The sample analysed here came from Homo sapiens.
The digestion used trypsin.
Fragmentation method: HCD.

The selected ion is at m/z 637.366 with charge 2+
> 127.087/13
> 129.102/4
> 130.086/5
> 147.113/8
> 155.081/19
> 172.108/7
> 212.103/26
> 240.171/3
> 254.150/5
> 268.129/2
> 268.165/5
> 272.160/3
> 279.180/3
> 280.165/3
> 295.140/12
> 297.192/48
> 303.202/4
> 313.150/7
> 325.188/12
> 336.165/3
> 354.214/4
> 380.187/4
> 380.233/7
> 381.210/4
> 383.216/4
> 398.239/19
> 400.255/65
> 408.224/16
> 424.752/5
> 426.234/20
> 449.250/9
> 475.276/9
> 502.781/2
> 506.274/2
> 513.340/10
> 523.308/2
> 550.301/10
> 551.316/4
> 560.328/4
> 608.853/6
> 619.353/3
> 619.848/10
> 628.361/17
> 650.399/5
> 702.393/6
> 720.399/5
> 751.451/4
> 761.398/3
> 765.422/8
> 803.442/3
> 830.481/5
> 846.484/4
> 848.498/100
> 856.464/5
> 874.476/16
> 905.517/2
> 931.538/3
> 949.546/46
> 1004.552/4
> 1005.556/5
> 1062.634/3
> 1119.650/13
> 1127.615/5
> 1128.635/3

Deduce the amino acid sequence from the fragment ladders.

The precursor has m/z 637.366 and charge 2+, which gives a neutral mass of 1272.717 Da.

Stepping through the y ions from the C-terminus, beginning from water plus a proton (19.018):
y1 147.113: +128.095 = K
y? 303.202: +156.089 = maybe R, or G + V; order not shown
y? 400.255: +97.053 = P
y? 513.340: +113.085 = L/I
y? 650.399: +137.059 = H
y? 751.451: +101.052 = T
y? 848.498: +97.047 = P
y? 949.546: +101.048 = T
y? 1062.634: +113.088 = L/I
y? 1119.650: +57.016 = G
Step from the last y ion to MH+: 154.07 = maybe G + P; order not shown

In the b series, reading runs from the N-terminus and begins at a proton (1.007):
b2 155.081: +154.074 = maybe G + P; order not shown
b3 212.103: +57.022 = G
b4 325.188: +113.085 = L/I
b5 426.234: +101.046 = T
b? 761.398: +335.164 = an unassigned stretch
b? 874.476: +113.078 = L/I
b? 1127.615: +253.139 = maybe P + R; order not shown
Final b -> MH+ less water: 128.10 = K

So far the sequence reads [gap 154.074]GLTPTHLP[gap 156.089]K, with masses in place of the unread parts. Each L may be isoleucine.

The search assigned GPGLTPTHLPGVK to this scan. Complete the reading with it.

- GP: calculated 154.074, observed 154.074
- GV: calculated 156.090, observed 156.089
Peptide mass: 1272.719 Da (calculated).

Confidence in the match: 99%
Matched peaks: a2 = 127.087; y1-H2O = 129.102; y1-NH3 = 130.086; y1 = 147.113; b2 = 155.081; b3 = 212.103; int PGV = 254.150; int PGL = 268.165; int GLT = 272.160; a4 = 297.192; y3 = 303.202; b4 = 325.188; int PTH = 336.165; a5 = 398.239; y4 = 400.255; b5-H2O = 408.224; y8++ = 424.752; b5 = 426.234; int PTHL = 449.250; y9++ = 475.276; y5 = 513.340; y10-NH3++ = 523.308; y11++ = 560.328; y12++ = 608.853; p-H2O++ = 628.361; y6 = 650.399; y7 = 751.451; b8 = 761.398; y8-H2O = 830.481; a9 = 846.484; y8 = 848.498; b9-H2O = 856.464; b9 = 874.476; y9-H2O = 931.538; y9 = 949.546; y10 = 1062.634; y11 = 1119.650; b12 = 1127.615